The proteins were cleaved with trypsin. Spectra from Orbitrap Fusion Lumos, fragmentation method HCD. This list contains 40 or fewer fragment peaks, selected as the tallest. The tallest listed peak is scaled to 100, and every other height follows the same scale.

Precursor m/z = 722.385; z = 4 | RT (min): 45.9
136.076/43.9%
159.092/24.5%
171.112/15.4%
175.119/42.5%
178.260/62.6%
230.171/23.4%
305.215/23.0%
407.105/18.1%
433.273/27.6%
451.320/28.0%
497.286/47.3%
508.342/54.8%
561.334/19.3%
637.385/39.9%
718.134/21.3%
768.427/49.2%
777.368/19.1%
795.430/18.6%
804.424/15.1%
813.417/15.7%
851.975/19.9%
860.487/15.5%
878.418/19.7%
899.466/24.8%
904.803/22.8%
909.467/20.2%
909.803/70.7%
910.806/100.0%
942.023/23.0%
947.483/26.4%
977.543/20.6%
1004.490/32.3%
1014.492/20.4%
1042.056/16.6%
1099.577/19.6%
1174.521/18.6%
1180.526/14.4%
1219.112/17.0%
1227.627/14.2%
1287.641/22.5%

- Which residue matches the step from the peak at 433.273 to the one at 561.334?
  The gap equals 128.061 and corresponds to glutamine (Q), which has a residue mass of 128.059.

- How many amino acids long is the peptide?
  19 residues long.

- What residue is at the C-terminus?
  It is arginine (R).

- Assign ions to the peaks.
  136.076 [imm Y], 175.119 [y1], 305.215 [whole tag], 433.273 [b1], 497.286 [y5++], 561.334 [b2], 718.134 [prec-NH3++++], 768.427 [y10++], 795.430 [y11-NH3++], 804.424 [b4], 851.975 [y12-NH3++], 860.487 [y12++], 904.803 [b18+++], 942.023 [y13++], 947.483 [b14++], 977.543 [y14++], 1004.490 [b6], 1042.056 [y15++], 1099.577 [y16++], 1219.112 [y18-NH3++], 1227.627 [y18++]

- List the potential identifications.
  (+304.21)-QQQDEAYLASLRADQEK(+304.21)ER
P(correct): 99%
Could also be: none found

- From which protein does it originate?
  FAS-associated factor 2 (Faf2, Q3TDN2), residues 291 to 309.

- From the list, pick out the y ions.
  y1, y5, y10, y12, y13, y14, y15, y16 and y18.

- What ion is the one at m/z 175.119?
  What appears at m/z 175.119 is y1, namely the last residue (R), charge 1+.

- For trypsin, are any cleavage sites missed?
  2, on the C-terminal side of R12 and K17.